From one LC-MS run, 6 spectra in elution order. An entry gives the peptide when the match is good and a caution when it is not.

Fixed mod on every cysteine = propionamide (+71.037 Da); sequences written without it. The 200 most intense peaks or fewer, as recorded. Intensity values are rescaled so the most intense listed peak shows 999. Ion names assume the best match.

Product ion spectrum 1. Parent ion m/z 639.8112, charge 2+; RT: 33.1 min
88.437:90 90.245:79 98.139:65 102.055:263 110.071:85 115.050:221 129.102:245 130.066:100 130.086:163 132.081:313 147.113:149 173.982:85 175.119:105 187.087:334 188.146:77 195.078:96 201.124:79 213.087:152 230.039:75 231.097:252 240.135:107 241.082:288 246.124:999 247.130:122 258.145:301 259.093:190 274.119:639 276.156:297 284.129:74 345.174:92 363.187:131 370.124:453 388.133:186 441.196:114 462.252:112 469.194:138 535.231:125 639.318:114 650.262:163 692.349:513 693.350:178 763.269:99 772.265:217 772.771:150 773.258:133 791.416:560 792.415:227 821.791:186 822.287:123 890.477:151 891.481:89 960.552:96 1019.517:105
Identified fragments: 791.416 = y7; 692.349 = y6; 370.124 = b3-H2O; 258.145 = y2-H2O; 276.156 = y2; 241.082 = b2-H2O; 102.055 = a1; 231.097 = a2; 129.102 = y1-H2O; 792.415 = y7 M+1; 259.093 = b2; 388.133 = b3; 693.350 = y6 M+1; 130.086 = y1-NH3; 890.477 = y8; 147.113 = y1; 469.194 = b4-H2O; 363.187 = y3; 462.252 = y4; 1019.517 = y9; 345.174 = y3-H2O; 891.481 = y8 M+1; 201.124 = int(VT)
Shortlist:
  EEEVVTEVSEK via the M+1 peak [99%]
Bond coverage: 8 of 10

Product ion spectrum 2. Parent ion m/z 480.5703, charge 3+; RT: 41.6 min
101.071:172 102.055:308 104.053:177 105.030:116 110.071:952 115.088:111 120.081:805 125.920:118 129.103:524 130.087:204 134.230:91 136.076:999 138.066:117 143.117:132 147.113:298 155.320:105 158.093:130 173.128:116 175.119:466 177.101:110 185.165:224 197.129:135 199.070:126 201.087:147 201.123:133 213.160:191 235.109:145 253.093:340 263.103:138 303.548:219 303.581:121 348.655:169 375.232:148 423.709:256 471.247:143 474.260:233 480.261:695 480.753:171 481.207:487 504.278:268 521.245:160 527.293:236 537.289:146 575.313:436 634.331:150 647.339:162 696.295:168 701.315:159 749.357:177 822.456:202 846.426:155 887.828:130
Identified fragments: 136.076 = immonium Y; 175.119 = y1; 575.313 = y5; 102.055 = immonium E; 504.278 = y4; 701.315 = b6; 375.232 = y3; 158.093 = b2^2
Shortlist:
  KWEAADYAESLR via the M+1 peak [50%]
  KWEAEGYAESLR via the M+1 peak [35%]
The fragments do not clearly separate these candidates.

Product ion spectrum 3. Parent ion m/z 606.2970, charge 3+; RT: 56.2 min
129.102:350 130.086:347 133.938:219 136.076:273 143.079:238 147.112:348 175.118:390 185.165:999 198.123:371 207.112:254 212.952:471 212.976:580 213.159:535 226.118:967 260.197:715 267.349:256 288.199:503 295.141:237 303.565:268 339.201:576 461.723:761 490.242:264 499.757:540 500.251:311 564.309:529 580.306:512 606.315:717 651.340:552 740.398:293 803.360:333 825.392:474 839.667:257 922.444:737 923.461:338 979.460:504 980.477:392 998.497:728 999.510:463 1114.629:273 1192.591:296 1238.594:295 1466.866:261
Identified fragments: 461.723 = y7^2; 922.444 = y7; 339.201 = int(QPL); 651.340 = y5; 580.306 = y4; 979.460 = y8; 288.199 = y2; 825.392 = y6; 175.118 = y1; 136.076 = immonium Y; 490.242 = y8^2; 143.079 = b2
Shortlist:
  AAPQPLQ(deam)MGPCAYEIR [30%]
  AAPQPLQMGPCAYEIR via the M+1 peak [30%]
  AAPQ(deam)PLQMGPCAYEIR [30%]
The 1 Da shift has two readings: isotope or deamidation.

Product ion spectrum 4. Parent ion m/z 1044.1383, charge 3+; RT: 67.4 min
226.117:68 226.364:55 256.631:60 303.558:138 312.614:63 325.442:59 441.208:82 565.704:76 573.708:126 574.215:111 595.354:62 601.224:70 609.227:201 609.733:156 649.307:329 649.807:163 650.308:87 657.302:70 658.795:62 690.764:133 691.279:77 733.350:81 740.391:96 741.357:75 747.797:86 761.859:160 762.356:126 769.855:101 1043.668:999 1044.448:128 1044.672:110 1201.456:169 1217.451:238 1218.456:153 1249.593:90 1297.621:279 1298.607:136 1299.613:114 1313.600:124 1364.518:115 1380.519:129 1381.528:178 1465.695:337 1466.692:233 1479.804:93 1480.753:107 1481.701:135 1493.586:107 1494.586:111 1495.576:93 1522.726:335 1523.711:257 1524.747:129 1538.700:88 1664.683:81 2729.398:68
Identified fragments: 1465.695 = y13; 1522.726 = y14; 649.307 = y11^2; 1297.621 = y11; 1217.451 = b11; 1466.692 = y13 M+1; 609.227 = b11^2; 1381.528 = b12 M+1; 649.807 = y11^2 M+1; 761.859 = y14^2; 609.733 = b11^2 M+1; 1218.456 = b11 M+1; 690.764 = b12^2; 1380.519 = b12; 573.708 = b10^2; 762.356 = y14^2 M+1; 1494.586 = b13 M+1; 1493.586 = b13; 650.308 = y11^2 M+2; 441.208 = int(PSQQ); 733.350 = y13^2; 226.117 = int(GPA)
Shortlist:
  NSMHVDM(ox)ADEAYLIGPAPSQQSYLSMEK via the M+2 peak [55%]
  NSM(ox)HVDMADEAYLIGPAPSQQSYLSMEK via the M+2 peak [30%]
Localization is not certain.

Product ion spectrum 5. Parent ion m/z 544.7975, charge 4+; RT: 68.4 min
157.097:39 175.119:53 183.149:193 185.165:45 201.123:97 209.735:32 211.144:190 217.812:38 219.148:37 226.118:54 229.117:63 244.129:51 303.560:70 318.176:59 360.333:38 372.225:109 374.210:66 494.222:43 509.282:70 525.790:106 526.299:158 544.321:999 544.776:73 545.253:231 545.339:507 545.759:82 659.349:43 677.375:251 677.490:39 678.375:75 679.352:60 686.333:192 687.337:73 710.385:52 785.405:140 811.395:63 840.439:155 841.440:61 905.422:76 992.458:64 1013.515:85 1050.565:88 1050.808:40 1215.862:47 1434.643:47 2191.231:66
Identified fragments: 677.375 = y6; 686.333 = b6; 840.439 = y7; 785.405 = b7; 372.225 = y3; 525.790 = y9^2; 1050.565 = y9; 1013.515 = b9; 678.375 = y6 M+1; 687.337 = b6 M+1; 509.282 = y4; 374.210 = int(PLY); 841.440 = y7 M+1; 679.352 = int(PLYPAH)
Shortlist:
  KEE(me)DGIVLDLPLYPAHPQK [20%]
  KE(me)EDGIVLDLPLYPAHPQK [20%]
  anything else [60%]
Localization is not certain.

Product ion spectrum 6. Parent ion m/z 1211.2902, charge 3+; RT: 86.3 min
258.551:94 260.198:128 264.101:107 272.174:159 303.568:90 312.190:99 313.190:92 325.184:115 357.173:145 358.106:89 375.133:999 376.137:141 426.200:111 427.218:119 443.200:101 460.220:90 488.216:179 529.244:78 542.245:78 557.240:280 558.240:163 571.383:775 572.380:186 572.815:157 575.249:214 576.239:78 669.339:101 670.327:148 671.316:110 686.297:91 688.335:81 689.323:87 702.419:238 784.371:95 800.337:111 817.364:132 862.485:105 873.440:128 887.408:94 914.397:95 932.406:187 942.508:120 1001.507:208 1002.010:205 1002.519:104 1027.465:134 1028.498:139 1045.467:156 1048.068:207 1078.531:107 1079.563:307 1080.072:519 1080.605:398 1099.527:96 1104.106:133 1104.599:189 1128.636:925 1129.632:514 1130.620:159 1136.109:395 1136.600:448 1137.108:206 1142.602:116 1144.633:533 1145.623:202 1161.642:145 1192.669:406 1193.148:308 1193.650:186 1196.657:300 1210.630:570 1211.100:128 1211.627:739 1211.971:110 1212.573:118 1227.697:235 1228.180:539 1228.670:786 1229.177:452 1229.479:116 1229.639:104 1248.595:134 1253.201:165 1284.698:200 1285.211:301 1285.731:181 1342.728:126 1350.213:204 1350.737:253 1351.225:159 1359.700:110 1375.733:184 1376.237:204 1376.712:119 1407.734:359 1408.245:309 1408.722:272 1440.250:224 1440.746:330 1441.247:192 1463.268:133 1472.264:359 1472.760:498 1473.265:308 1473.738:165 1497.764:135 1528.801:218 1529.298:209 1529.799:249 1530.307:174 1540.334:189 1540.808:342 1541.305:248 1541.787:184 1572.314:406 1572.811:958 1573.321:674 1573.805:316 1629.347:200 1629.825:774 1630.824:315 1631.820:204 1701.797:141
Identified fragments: 375.133 = b3; 1572.811 = y28^2 M+1; 1128.636 = y10; 571.383 = y5; 1629.825 = b14; 1573.321 = y28^2 M+2; 1228.180 = y22^2; 1080.072 = y19^2 M+1; 1129.632 = y10 M+1; 1472.760 = y26^2 M+1; 1192.669 = y21^2; 1572.314 = y28^2; 1136.109 = y20^2; 1407.734 = y25^2; 1472.264 = y26^2; 1630.824 = b14 M+1; 1408.245 = y25^2 M+1; 1473.265 = y26^2 M+2; 1079.563 = y19^2; 1285.211 = y23^2 M+1; 557.240 = b5-H2O; 1529.799 = y27^2 M+2; 702.419 = y6; 1227.697 = y11; 1528.801 = y27^2; 575.249 = b5; 1529.298 = y27^2 M+1; 1001.507 = y18^2; 1002.010 = y18^2 M+1; 1631.820 = b14 M+2; 1350.213 = y24^2; 1284.698 = y23^2; 1104.599 = y20-CH4SO^2 M+1; 932.406 = b8; 488.216 = b4; 1530.307 = y27^2 M+3; 1473.738 = b13; 558.240 = b5-H2O M+1; 670.327 = b6-H2O; 357.173 = int(DQL); 376.137 = b3 M+1; 1104.106 = y20-CH4SO^2; 1463.268 = y26-H2O^2; 817.364 = b7; 260.198 = y2; 1342.728 = y12; 427.218 = int(VPTE); 800.337 = b7-NH3; 671.316 = b6-NH3; 1002.519 = y18^2 M+2; 312.190 = int(PTI); 914.397 = b8-H2O; 460.220 = a4; 358.106 = b3-NH3; 688.335 = b6
Shortlist:
  MDQLSLEDMLAILRPSLTNM(ox)DVPTEVMPTIIK via the M+1 peak [95%]
Bond coverage: 18 of 31

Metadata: Source species: Bos taurus. Sample details: strain: German Holstein; material: kidney cortex and medulla; medium: total mixed ration, 15% crude protein. The digesting enzyme was trypsin. The experiment used Q Exactive HF as its mass spectrometer.